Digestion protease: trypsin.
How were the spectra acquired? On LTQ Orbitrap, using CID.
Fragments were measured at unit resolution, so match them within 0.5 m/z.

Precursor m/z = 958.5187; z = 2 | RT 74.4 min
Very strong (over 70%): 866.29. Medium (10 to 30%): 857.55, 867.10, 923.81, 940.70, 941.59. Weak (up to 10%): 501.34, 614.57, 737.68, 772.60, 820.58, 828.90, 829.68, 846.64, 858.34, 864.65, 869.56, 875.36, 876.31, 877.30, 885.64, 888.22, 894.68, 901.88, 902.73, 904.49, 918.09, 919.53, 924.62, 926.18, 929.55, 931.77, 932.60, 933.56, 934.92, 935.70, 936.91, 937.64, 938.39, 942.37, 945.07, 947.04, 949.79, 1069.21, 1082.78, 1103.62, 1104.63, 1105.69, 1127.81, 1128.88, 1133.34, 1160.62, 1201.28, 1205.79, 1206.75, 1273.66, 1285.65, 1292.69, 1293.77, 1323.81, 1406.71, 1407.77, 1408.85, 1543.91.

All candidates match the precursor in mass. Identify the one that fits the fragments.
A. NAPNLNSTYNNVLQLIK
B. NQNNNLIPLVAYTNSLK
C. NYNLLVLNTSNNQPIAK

Final answer: A, NAPNLNSTYNNVLQLIK. For the b and y ions, the match counts are 10 for A, 2 for B and 1 for C.

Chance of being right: 99%
Matched peaks:
* 501.34 = y4
* 614.57 = y5
* 866.29 = y15^2+
* 901.88 = y16^2+
* 941.59 = y8
* 1104.63 = y9
* 1105.69 = y9 iso1
* 1205.79 = y10
* 1206.75 = y10 iso1
* 1285.65 = b12-17
* 1292.69 = y11
* 1293.77 = y11 iso1
* 1406.71 = y12
* 1407.77 = y12 iso1